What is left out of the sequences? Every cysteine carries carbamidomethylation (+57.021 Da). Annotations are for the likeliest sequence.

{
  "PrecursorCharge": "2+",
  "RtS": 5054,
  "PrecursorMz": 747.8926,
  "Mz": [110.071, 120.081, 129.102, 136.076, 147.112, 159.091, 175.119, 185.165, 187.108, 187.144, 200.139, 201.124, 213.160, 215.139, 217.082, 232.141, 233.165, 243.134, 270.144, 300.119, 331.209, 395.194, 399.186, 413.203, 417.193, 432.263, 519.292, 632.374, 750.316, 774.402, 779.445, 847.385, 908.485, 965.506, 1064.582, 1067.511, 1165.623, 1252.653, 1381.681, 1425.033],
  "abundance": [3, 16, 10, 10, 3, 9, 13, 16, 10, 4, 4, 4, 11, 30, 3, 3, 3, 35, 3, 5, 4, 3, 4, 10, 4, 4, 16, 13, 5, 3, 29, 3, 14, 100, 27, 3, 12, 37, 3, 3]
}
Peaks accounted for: y1 at 175.12, y2 at 232.14, y3 at 331.21, y5 at 519.29, y6 at 632.37, y7 at 779.45, y8 at 908.49, y9 at 965.51, y10 at 1064.58, y11 at 1165.62, y12 at 1252.65, b2 at 243.13, b4-H2O at 413.20, a2 at 215.14, internal TV at 201.12, internal ES at 217.08, imm. F at 120.08
Plausible peptides:
1. IESTVGEFLSTVGR, high
Mods: none | Theoretical neutral mass: 1493.7726 Da | Bond coverage: 11 of 13 | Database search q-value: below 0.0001 | Source protein: Uncharacterized protein (A0A3Q7I4X2) | Taxon: Solanum lycopersicum | Neutral mass: 1493.771 Da

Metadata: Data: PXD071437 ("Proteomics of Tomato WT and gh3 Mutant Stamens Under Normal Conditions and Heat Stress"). The sample under study is from Solanum lycopersicum. The sample: strain: Micro-Tom; material: stamens from 10 mm floral buds. The digesting enzyme was trypsin. Source instrument: Q Exactive.